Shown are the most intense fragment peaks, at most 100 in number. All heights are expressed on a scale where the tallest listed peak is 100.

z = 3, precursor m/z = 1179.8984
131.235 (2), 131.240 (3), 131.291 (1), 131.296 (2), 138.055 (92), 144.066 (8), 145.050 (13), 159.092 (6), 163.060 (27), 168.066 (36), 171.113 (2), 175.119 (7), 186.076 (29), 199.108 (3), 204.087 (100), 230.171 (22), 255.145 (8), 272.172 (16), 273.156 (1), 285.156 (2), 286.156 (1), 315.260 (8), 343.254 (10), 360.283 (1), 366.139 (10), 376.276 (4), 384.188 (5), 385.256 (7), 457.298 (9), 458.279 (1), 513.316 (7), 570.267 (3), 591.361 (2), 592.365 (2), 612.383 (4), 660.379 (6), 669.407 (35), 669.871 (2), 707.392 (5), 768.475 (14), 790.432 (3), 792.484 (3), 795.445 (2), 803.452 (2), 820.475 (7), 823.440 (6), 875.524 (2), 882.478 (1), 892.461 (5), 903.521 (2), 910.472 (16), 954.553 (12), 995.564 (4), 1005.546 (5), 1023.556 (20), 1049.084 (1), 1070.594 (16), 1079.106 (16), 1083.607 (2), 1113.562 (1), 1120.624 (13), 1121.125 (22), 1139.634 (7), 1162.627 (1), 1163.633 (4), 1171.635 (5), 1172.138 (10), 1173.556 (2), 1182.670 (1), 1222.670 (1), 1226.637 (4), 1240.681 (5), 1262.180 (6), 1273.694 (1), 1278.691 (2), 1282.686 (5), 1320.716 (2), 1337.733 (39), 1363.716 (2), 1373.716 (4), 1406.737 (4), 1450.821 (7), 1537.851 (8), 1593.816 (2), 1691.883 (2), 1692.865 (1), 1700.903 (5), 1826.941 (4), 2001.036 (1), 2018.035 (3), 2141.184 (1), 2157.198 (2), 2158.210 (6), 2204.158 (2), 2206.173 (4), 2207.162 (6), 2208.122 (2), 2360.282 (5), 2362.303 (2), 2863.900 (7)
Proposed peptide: (+229.16)-LN(+1378.48)YSLPTGQWVGVQLPR selected as M+2
Confidence: 90%
Modifications: a TMT 6/10/11-plex tag on the N-terminus and an N-glycan of composition HexNAc2Hex6 on N2
Formula: C149[13C]4H244N27[15N]O66
Calculated monoisotopic mass: 3534.6702 Da
Matched intensity: 68%
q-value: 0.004
From protein: Tenascin (TNC, P24821)
Organism: Homo sapiens
Neutral mass: 3536.673 Da (M+2 peak)
Order not shown by the fragments: G8-Q9
Interpreted peaks: 175.119 y(1); 272.172 y(2); 385.256 y(3); 513.316 y(4); 612.383 y(5); 669.407 y(6); 768.475 y(7); 954.553 y(8); 1139.634 y(10); 1240.681 y(11); 1337.733 y(12); 1450.821 y(13); 1537.851 y(14); 1700.903 y(15); 343.254 b(1); 457.298 b(2); 707.392 b(4); 820.475 b(5); 255.145 y(2)-NH3; 1222.670 y(11)-H2O; 1320.716 y(12)-NH3; 803.452 b(5)-NH3; 315.260 a(1); 592.365 a(3); 792.484 a(5); 138.055 ox HexNAc fragment; 144.066 ox HexNAc fragment; 168.066 ox HexNAc-2H2O; 186.076 ox HexNAc-H2O; 204.087 ox HexNAc; 366.139 ox HexHexNAc; 1079.106 Y0^2; 2157.198 Y0; 2360.282 Y1; 171.113 int. PT-CO; 199.108 int. PT; 285.156 int. GVQ; 286.156 int. WV; 384.188 int. PTGQ; 570.267 int. PTGQW; 159.092 W immonium; 230.171 cleaved tag; 2158.210 Y0+i

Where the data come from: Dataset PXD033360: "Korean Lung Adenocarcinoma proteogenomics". Species: Homo sapiens. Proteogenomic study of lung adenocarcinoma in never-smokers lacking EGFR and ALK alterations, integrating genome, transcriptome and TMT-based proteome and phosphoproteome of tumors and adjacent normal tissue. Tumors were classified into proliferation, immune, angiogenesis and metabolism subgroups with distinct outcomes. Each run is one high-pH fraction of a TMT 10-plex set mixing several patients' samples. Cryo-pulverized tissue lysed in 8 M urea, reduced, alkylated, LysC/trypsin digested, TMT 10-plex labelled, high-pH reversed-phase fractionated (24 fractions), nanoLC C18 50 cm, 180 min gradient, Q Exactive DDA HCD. Recorded for this sample: material: lung tissue; clinical group: never-smoker lung adenocarcinoma without EGFR or ALK alteration; extract: tryptic peptides, high-pH reversed-phase fraction, global proteome; fraction: 12. The proteins had been digested by trypsin. Spectra from Q Exactive, fragmentation method HCD.